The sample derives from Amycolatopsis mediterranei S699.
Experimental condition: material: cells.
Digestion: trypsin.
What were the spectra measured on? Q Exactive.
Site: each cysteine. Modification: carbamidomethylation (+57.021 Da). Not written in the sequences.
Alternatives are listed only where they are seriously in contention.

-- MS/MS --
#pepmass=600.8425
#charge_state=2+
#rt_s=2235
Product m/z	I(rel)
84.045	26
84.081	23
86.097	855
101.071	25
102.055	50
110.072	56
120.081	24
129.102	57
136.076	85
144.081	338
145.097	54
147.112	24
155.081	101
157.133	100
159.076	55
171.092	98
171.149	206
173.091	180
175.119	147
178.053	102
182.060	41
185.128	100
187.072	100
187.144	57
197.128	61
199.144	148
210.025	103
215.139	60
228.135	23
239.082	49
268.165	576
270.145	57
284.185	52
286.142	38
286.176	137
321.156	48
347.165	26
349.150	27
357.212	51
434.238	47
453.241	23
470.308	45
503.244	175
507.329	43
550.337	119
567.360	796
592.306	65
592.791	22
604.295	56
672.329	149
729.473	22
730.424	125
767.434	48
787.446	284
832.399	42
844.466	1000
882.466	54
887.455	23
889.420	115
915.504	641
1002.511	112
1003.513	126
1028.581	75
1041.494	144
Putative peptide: ATLAGGYPPVVR
Chance of being right: 99%
Modified residues: none; Chemical formula: C55H89N15O15; Calculated monoisotopic mass: 1199.6663 Da; Intensity explained: 69%; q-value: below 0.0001; Protein: Oxygenase subunit protein (RAM_26830, A0A9R0UAK2); Protein positions: 267-278; Order not fixed by the main ion series: A1-T2, P9-V11
Explained peaks: {"86.097": "Imm-L/I", "136.076": "Imm-Y", "145.097": "a2", "155.081": "b2-H2O", "157.133": "internal LA-CO", "171.149": "internal VV-CO", "173.091": "b2", "175.119": "y1", "185.128": "internal LA", "187.144": "internal TL-CO", "197.128": "internal PV", "199.144": "internal VV", "215.139": "internal TL", "268.165": "b3-H2O", "286.176": "b3", "349.150": "internal AGGY", "357.212": "b4", "453.241": "b6-H2O", "470.308": "y4", "550.337": "y5-NH3", "567.360": "y5", "730.424": "y6", "787.446": "y7", "844.466": "y8", "915.504": "y9", "1028.581": "y10"}